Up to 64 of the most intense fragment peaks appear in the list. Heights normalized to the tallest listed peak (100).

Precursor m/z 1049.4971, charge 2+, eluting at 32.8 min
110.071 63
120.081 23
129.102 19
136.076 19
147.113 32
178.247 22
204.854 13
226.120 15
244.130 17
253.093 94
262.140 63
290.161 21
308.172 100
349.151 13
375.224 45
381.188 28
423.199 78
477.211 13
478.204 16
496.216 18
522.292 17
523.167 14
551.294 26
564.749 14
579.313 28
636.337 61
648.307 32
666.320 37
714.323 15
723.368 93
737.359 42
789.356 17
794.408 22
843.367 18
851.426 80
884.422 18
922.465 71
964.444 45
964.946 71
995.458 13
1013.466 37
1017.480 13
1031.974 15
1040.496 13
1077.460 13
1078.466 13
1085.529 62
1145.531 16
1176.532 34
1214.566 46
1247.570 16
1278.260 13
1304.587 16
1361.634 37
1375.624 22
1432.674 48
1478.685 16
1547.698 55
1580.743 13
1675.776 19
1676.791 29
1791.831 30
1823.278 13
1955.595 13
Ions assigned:
147.11	y1+
262.14	y2+
375.22	y3+
522.29	y4+
579.31	y5+
636.34	y6+
723.37	y7+
794.41	y8+
851.43	y9+
922.47	y10+
1085.53	y11+
1214.57	y12+
1361.63	y13+
1432.67	y14+
1547.70	y15+
964.44	y18++
308.17	b3+
423.20	b4+
551.29	b5+
666.32	b6+
737.36	b7+
884.42	b8+
1013.47	b9+
1176.53	b10+
1247.57	b11+
1304.59	b12+
1375.62	b13+
129.10	y1-H2O+
244.13	y2-H2O+
290.16	b3-H2O+
648.31	b6-H2O+
995.46	b9-H2O+
1040.50	p-H2O++
253.09	internal-HD
349.15	internal-SGGF
381.19	internal-HDK
496.22	internal-HDKD
110.07	immonium H
120.08	immonium F
136.08	immonium Y
964.95	y18++ isotope
Ranked matches:
1) AVHDKDAFEYAGASGGFLDK (confidence 0.99)
Molecular formula: C94H136N24O31
Monoisotopic mass: 2096.9803 Da
Precursor error: -0.3 ppm
Intensity explained: 82%
Backbone bonds with an ion: 18 of 19
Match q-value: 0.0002
Measured neutral mass: 2096.980 Da
Specificity: one end was not made by the enzyme

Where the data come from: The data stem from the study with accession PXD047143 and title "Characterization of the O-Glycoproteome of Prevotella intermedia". The sample was sourced from Prevotella intermedia ATCC 25611 = DSM 20706. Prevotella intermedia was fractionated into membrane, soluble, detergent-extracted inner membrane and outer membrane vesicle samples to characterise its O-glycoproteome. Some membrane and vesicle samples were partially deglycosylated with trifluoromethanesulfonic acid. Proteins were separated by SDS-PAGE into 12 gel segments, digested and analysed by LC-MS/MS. Sample details: strain: ATCC 25611. The digesting enzyme was trypsin. Spectra from Orbitrap Fusion Lumos.